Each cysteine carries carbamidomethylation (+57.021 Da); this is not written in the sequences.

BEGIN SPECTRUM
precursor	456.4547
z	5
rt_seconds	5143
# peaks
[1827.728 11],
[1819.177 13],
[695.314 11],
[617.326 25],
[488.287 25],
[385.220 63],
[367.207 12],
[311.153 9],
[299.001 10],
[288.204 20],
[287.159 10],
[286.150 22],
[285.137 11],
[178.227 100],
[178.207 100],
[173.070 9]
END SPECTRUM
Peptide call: ERVPILWHFLQK[GG]EAELR
Estimated confidence: 90%
Mods: a diglycine remnant of ubiquitin on K12 | Calculated monoisotopic mass: 2277.2382 Da | Matched intensity: 39% | Taxon: Homo sapiens | Precursor neutral mass: 2277.237 Da | Residues the ladder does not order: E1-R2, P4-Q11, A14-E15, L16-R17
What each peak is: 288.204 is y2; 488.287 is y4; 617.326 is y5; 287.159 is y6+++; 286.150 is b2; 385.220 is b3; 367.207 is b3-H2O

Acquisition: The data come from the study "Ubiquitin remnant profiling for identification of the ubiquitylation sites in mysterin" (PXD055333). Sampled organism(s): Homo sapiens. Conditions of this sample: strain: HEK293T; material: cells; genotype: mysterin RING finger mutant (H4014N) overexpression; extract: K-ε-GG ubiquitin remnant peptide enrichment. Digestion enzyme: trypsin. Note that the data were acquired on Orbitrap Fusion Lumos with HCD fragmentation.